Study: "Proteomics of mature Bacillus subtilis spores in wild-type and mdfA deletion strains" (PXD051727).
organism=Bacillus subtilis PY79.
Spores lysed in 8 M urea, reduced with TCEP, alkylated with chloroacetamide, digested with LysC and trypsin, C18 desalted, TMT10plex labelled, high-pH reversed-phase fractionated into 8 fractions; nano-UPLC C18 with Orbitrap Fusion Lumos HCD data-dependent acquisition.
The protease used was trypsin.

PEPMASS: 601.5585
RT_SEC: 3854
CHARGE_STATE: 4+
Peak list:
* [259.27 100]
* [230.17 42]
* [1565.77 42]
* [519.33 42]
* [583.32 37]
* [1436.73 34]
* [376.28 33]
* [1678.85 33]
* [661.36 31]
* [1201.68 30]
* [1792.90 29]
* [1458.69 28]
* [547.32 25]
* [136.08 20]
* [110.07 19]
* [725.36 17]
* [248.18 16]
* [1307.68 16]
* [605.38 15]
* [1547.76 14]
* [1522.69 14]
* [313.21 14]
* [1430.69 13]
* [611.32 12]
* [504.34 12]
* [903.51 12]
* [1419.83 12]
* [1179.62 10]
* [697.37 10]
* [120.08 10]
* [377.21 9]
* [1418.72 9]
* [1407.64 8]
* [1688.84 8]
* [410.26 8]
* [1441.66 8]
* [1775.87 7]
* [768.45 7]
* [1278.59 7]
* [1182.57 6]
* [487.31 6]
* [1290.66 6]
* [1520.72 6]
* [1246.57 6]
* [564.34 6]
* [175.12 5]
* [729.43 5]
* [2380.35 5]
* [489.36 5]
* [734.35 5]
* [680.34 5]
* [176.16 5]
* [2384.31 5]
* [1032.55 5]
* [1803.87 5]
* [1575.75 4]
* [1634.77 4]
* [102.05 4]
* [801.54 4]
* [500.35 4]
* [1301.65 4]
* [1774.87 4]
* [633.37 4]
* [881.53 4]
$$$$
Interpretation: [TMT6plex]-M[Oxidation]PHNLEEQFEIYTQK[TMT6plex] + a sodium ion in place of a proton (+21.982 Da) (site open) [90%]
Protein: Pyruvate dehydrogenase E1 component subunit alpha (pdhA, P21881) | Species: Bacillus subtilis
Fragment ions: 102.05 immonium E | 110.07 immonium H | 120.08 immonium F | 136.08 immonium Y | 230.17 intact tag | 376.28 y1 | 377.21 b1 | 410.26 b2-CH4SO | 487.31 y2-NH3 | 504.34 y2 | 547.32 b3-CH4SO | 583.32 a3 | 605.38 y3 | 611.32 b3 | 661.36 b4-CH4SO | 697.37 a4 | 725.36 b4 | 768.45 y4 | 881.53 y5 | 1032.55 y6 | 1179.62 y7 | 1290.66 y8-NH3 | 1307.68 y8 | 1418.72 y9-H2O | 1436.73 y9 | 1458.69 b10-CH4SO | 1522.69 b10 | 1547.76 y10-H2O | 1565.77 y10 | 1678.85 y11 | 1775.87 y12-NH3 | 1792.90 y12